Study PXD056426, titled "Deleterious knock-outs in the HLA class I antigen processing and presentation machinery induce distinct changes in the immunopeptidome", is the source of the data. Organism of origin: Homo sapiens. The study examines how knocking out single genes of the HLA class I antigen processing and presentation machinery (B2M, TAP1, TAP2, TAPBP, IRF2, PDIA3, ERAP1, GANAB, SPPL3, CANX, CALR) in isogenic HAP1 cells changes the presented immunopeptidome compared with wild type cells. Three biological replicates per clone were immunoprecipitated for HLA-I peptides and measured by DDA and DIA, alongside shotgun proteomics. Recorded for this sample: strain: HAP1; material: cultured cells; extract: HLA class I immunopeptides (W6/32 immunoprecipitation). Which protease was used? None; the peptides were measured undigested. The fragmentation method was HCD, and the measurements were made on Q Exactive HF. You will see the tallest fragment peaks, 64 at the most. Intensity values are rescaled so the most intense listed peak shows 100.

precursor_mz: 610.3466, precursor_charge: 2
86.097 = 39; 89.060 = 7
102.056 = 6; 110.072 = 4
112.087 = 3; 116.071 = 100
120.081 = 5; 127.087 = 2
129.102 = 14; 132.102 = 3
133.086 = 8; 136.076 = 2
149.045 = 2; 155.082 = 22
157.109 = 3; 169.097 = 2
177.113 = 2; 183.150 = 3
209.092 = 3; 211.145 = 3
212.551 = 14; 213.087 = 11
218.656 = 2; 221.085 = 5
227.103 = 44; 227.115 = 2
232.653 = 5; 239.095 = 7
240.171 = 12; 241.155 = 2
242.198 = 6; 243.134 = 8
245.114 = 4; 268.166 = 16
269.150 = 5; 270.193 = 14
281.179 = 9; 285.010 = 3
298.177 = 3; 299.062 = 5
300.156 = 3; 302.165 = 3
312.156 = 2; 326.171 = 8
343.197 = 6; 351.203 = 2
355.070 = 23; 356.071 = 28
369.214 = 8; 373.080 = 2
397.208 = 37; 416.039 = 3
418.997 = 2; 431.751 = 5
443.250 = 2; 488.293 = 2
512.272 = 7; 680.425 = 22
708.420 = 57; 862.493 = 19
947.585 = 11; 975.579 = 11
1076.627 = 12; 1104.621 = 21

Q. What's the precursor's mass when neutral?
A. The calculation (m/z − 1.00728) × 2 returns 1218.679 Da.

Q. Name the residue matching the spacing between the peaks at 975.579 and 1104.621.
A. The gap is 129.042, which matches glutamate (E), residue mass 129.043.

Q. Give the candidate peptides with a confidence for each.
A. RLPPPFPGLEP, 99%

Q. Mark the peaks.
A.
ion	m/z
Imm-L/I	86.10
Imm-E	102.06
Imm-R-NH3	112.09
y1	116.07
Imm-F	120.08
int. PG-CO	127.09
int. PG	155.08
int. LP-CO	183.15
int. LP	211.15
y2-H2O	227.10
a2	242.20
int. LE	243.13
y2	245.11
int. PGL	268.17
b2	270.19
b5++	281.18
int. GLE	300.16
y4-H2O	397.21
b8++	431.75
b9++	488.29
y5	512.27
a6	680.43
b6	708.42
b8	862.49
a9	947.59
b9	975.58
a10	1076.63
b10	1104.62